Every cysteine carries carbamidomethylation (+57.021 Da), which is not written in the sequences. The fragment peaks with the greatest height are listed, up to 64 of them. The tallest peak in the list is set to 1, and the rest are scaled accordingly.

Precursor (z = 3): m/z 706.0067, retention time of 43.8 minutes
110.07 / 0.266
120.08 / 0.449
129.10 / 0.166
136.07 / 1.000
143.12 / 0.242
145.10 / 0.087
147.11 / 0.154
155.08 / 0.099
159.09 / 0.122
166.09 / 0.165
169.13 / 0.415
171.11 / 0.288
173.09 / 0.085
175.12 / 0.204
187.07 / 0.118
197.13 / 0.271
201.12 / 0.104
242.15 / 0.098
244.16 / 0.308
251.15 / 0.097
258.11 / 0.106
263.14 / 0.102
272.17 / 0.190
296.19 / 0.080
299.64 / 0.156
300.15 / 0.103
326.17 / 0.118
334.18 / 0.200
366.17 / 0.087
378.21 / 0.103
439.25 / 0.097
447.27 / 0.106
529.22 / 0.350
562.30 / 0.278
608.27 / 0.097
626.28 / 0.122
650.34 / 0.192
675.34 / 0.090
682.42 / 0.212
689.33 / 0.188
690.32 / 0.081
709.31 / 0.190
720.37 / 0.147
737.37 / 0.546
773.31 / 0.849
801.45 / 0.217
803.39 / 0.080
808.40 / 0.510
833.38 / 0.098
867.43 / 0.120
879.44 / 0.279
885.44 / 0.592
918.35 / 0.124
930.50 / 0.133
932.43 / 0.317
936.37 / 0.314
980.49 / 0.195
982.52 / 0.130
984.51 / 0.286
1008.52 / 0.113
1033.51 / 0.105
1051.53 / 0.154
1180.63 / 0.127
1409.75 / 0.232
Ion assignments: {"y1 +F": 166.09, "y6": 689.33, "y8 +PV": 885.44, "y9 +V": 984.51, "y11 +PV": 1180.63, "b5": 529.22, "b6 +P": 626.28, "b7 +M[Oxidation]": 773.31, "b8 +Y": 936.37, "y8-H2O": 867.43, "b7-CH4SO": 709.31, "b8-H2O": 918.35, "a2": 171.11, "PVV internal": 296.19, "PVH internal": 334.18, "HLD internal": 366.17, "imm. H": 110.07, "imm. F": 120.08, "imm. Y": 136.07}
Likeliest peptide: TPQDSPM[Oxidation]YPVVPVHLDGTF (prob. 90%)
PTMs: oxidation on M7; Theoretical neutral mass: 2114.9983 Da; Share of listed intensity explained: 42%; Order taken from the database: T1-S5, P9-V10, P12-V13, H14-T18

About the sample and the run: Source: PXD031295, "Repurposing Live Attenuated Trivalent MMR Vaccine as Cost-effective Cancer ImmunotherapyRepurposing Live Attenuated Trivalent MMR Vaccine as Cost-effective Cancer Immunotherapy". Sampled organism(s): Mus musculus. FFPE tumors deparaffinized with xylene, lysed in SDS, reduced, alkylated, FASP trypsin digestion; nanoLC on CSH C18, 60 min gradient; Orbitrap Exploris 480 DDA, MS1 120,000, HCD MS/MS 15,000. Recorded for this sample: strain: Hepa 1-6 syngeneic tumor; material: tumor tissue, formalin-fixed paraffin-embedded. Enzyme: trypsin. Recorded on Orbitrap Exploris 480.